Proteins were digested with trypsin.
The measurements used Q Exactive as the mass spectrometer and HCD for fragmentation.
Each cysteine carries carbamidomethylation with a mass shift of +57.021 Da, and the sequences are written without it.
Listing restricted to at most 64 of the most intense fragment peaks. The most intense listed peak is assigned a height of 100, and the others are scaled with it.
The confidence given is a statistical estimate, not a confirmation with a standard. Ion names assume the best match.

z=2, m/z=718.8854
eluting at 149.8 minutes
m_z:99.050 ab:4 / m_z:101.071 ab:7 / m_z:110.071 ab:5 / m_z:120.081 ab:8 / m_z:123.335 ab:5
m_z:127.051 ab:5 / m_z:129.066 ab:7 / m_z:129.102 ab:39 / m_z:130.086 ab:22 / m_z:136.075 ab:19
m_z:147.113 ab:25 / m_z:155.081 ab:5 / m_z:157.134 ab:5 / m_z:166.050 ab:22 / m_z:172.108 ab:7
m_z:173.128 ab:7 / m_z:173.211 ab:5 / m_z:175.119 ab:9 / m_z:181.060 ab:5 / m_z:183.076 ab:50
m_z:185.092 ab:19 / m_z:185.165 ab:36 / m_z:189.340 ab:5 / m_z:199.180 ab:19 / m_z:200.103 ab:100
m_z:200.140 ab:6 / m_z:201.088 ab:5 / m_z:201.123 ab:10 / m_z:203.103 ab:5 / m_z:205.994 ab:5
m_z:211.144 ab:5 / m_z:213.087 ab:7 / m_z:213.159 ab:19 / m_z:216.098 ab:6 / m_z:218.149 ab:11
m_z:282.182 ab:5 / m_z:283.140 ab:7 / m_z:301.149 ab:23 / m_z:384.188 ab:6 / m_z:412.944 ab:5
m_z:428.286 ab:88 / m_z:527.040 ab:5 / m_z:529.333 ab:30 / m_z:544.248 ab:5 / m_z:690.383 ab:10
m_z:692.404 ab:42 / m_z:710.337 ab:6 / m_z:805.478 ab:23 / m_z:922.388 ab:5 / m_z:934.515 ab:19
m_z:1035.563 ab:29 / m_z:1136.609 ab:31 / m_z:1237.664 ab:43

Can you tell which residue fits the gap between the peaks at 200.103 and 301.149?
The two peaks differ by 101.046; this matches threonine (T), residue mass 101.048.

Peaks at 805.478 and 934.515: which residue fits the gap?
Peak-to-peak difference 129.037; matches glutamate (E), residue mass 129.043.

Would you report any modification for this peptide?
No, there is none to report.

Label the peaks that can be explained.
imm. Q 101.071; y(1)-H2O 129.102; y(1)-NH3 130.086; imm. Y 136.075; y(1) 147.113; a(2) 172.108; b(2)-NH3 183.076; int. TT-H2O 185.092; b(2) 200.103; y(2)-H2O 200.140; y(2)-NH3 201.123; int. TT 203.103; int. PL 211.144; y(2) 218.149; int. PLA 282.182; b(3)-H2O 283.140; b(3) 301.149; b(4)-H2O 384.188; y(4) 428.286; y(5) 529.333; y(7) 805.478; y(8) 934.515; y(9) 1035.563; y(10) 1136.609; y(11) 1237.664

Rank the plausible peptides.
1) AQTTTELYTPLAK, 99%

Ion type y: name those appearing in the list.
y1, y2, y4, y5, y7, y8, y9, y10 and y11.